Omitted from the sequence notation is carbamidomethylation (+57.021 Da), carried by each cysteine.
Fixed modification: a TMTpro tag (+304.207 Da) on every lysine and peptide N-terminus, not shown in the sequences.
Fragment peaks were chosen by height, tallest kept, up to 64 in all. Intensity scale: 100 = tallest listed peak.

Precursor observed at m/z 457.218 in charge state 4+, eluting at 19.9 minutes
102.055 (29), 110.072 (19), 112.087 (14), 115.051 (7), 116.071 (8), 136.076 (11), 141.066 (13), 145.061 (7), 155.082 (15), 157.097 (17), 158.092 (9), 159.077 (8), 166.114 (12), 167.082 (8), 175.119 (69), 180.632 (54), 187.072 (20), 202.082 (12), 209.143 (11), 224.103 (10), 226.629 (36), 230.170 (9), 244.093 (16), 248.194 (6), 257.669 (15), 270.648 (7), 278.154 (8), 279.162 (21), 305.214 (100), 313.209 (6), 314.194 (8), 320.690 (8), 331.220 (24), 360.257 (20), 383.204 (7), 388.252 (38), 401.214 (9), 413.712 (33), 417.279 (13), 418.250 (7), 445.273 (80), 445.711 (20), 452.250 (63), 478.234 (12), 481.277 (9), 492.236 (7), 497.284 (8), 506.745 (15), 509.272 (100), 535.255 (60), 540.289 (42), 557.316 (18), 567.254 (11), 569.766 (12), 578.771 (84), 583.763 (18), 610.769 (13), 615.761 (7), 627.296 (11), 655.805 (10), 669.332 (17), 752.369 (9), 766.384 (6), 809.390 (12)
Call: M(+15.99)GPSGGEGM(+15.99)EPERR (confident, 99%)
PTMs: oxidation on M1 and oxidation on M9; Chemical formula: C66[13C]7H121N21[15N]2O27S2; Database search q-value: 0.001; Species: Homo sapiens
Ions assigned: 102.055 is imm E; 112.087 is imm R-NH3; 158.092 is y1-NH3; 166.114 is y2²⁺; 175.119 is y1; 202.082 is int SGG; 244.093 is int GGE; 270.648 is y4-NH3²⁺; 279.162 is y4²⁺; 305.214 is cleaved tag; 313.209 is y2-H2O; 314.194 is y2-NH3; 331.220 is y2; 383.204 is int PER; 413.712 is y7-CH4SO²⁺; 445.273 is b2-CH4SO; 445.711 is y7²⁺; 452.250 is b1; 481.277 is a2; 509.272 is b2; 535.255 is y10-CH4SO²⁺; 540.289 is y4-NH3; 557.316 is y4; 567.254 is y10²⁺; 578.771 is y11-CH4SO²⁺; 610.769 is y11²⁺; 669.332 is y5-NH3

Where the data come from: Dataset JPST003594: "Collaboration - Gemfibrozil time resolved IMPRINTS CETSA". In terms of species, the sample is from Homo sapiens. Conditions of this sample: strain: PC3; fraction: 17. The digesting enzyme was trypsin. Spectra from Q Exactive, fragmentation method HCD.